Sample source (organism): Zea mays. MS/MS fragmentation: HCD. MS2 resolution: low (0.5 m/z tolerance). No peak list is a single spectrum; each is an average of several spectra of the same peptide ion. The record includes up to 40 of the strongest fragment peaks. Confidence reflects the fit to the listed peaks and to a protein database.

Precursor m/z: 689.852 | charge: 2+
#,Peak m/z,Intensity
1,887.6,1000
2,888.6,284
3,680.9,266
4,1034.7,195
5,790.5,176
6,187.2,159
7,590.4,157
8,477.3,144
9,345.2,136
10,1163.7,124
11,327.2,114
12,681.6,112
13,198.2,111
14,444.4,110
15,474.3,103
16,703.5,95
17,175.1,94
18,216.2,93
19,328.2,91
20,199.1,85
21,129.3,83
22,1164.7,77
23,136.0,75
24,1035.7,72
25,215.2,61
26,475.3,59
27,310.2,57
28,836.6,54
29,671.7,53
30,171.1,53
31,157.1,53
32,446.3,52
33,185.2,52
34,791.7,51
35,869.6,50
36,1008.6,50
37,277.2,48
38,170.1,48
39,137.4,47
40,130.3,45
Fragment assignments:
175.1 → y1 +R
477.3 → y4 +SQS
590.4 → y5 +L
703.5 → y6 +L
790.5 → y7 +S
887.6 → y8 +P
444.4 → y8²⁺
1034.7 → y9 +F
1163.7 → y10 +E
216.2 → b2 +QS
345.2 → b3 +E
869.6 → y8-H2O
198.2 → b2-H2O
327.2 → b3-H2O
474.3 → b4-H2O
680.9 → precursor-H2O²⁺
791.7 → y7 isotope
888.6 → y8 isotope
1035.7 → y9 isotope
1164.7 → y10 isotope
Candidate peptides:
1. QSEFPSLLSQSR | 99%
Mods: none; Formula: C59H95N17O21; Matched intensity: 72%; Backbone bonds with an ion: 8 of 11